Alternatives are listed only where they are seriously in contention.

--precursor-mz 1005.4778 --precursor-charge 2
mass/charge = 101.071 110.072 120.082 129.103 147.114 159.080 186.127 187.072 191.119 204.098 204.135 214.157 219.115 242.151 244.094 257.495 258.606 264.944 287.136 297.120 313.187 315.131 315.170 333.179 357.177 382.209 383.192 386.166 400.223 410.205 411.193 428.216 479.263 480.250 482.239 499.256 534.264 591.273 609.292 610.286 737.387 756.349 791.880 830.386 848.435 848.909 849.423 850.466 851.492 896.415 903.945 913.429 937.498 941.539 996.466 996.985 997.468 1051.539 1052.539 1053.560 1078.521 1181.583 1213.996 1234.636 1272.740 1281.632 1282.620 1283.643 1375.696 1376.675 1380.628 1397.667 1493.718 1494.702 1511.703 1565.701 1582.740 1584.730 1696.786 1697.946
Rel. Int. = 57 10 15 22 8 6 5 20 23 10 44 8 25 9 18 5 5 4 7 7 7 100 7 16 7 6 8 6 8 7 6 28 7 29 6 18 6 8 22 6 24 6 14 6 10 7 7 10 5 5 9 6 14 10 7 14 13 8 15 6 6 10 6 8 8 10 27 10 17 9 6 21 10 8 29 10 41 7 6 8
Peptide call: ADQLANDTEN[Deamidated]SIKEFEGK
Probability: 0.50
Other possibilities: ADQLANDTEN[Deamidated]SLKEFEGK (0.50)
Matched peaks under the best match:
mz,ion
147.114,y1
204.135,y2
333.179,y3
480.250,y4
609.292,y5
737.387,y6
850.466,y7
937.498,y8
1052.539,y9
1181.583,y10
1282.620,y11
1397.667,y12
1511.703,y13
756.349,y13 2+
1582.740,y14
791.880,y14 2+
187.072,b2
315.131,b3
428.216,b4
499.256,b5
129.103,y1-H2O
186.127,y2-H2O
315.170,y3-H2O
591.273,y5-H2O
1380.628,y12-NH3
1565.701,y14-NH3
903.945,y16-NH3 2+
297.120,b3-H2O
410.205,b4-H2O
411.193,b4-NH3
830.386,b15-H2O 2+
159.080,a2
287.136,a3
400.223,a4
996.466,prec-H2O 2+
214.157,internal QL-CO
242.151,internal QL
244.094,internal DQ
313.187,internal QLA
357.177,internal DQL
534.264,internal KEFE
101.071,immonium Q
120.082,immonium F

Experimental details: Sample species: Saccharomyces cerevisiae. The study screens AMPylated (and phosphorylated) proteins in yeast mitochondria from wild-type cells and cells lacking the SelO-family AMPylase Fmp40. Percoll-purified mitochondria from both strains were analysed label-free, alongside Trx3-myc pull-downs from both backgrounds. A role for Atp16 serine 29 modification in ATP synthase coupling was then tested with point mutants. Recorded for this sample: material: mitochondria; genotype: fmp40 deletion; method: Orbitrap Exploris 480, DDA positive mode. Peptides were generated by digestion with trypsin. Fragmented by HCD.